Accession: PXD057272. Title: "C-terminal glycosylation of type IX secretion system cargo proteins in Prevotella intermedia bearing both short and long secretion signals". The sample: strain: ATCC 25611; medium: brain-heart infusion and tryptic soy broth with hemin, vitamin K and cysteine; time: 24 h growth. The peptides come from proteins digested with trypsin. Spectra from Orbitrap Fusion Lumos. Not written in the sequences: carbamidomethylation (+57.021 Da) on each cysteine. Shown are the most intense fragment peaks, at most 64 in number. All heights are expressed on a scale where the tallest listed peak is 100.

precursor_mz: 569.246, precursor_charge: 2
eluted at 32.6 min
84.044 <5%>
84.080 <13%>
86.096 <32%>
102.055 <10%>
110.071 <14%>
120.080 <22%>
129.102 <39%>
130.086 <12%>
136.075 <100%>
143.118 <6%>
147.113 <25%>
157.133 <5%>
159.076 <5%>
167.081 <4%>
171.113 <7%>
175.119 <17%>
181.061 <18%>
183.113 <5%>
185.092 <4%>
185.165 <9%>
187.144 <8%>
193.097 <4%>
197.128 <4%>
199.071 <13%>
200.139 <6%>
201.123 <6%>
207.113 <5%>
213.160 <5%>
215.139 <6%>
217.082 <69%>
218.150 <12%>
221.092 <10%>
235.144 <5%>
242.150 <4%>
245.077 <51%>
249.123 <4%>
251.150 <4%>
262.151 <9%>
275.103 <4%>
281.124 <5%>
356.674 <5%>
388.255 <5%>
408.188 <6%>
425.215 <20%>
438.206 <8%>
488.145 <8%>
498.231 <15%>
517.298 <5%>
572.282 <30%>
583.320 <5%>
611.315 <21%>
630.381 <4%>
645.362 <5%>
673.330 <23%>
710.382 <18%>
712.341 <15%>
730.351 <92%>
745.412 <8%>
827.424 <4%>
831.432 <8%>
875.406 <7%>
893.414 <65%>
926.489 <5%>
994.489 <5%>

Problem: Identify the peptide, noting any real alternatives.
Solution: DEYGTFYSR
Chance of being right: 0.99

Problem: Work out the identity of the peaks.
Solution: [(136.075, "Imm-Y"), (730.351, "y6"), (217.082, "a2"), (893.414, "y7"), (245.077, "b2"), (572.282, "y4"), (673.330, "y5"), (120.080, "Imm-F"), (425.215, "y3"), (175.119, "y1"), (712.341, "y6-18"), (102.055, "Imm-E"), (221.092, "int. YG"), (262.151, "y2"), (438.206, "y7-18^2"), (875.406, "y7-18"), (408.188, "y3-17"), (356.674, "y6-18^2"), (84.044, "Imm-E-18"), (159.076, "int. GT"), (249.123, "int. TF"), (193.097, "int. YG-28")]
Likely interfering peptide: EGGM(ox)DIEAVAK/2 at m/z 568.27, with y1 147.113, y2 218.150, y4 388.255, y5 517.298, y6 630.381, y7 745.412